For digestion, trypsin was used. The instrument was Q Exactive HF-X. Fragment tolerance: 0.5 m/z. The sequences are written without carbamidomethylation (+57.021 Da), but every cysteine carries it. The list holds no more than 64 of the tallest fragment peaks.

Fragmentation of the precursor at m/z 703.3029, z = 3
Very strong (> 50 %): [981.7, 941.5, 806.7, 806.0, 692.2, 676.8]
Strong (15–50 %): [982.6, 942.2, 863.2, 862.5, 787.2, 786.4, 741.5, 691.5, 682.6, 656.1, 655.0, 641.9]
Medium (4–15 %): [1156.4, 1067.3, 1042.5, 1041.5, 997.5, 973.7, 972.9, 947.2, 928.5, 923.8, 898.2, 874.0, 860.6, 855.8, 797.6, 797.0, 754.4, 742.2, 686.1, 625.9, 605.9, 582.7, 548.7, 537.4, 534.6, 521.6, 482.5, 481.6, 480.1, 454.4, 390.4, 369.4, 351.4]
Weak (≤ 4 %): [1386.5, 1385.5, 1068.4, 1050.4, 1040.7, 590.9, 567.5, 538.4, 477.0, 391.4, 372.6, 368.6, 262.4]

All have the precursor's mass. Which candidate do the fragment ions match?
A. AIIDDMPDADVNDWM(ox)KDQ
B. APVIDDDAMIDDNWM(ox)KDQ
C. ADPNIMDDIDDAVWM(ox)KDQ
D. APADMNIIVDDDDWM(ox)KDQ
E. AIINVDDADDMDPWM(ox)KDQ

B
Matching the b and y ions to the spectrum gives 10 for A, 17 for B, 8 for C, 12 for D and 10 for E.

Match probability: 99%
Ion assignments: y3 at 390.4, y3 iso1 at 391.4, y7(2+) at 477.0, b10(2+) at 521.6, y8(2+) at 534.6, y4 at 537.4, y4 iso1 at 538.4, y9(2+) at 590.9, y11(2+) at 692.2, b14(2+) at 786.4, b8 at 797.6, y13(2+) at 806.7, b16(2+) at 923.8, b9 at 928.5, b17(2+) at 981.7, b10 at 1041.5, b10 iso1 at 1042.5, y8-NH3 at 1050.4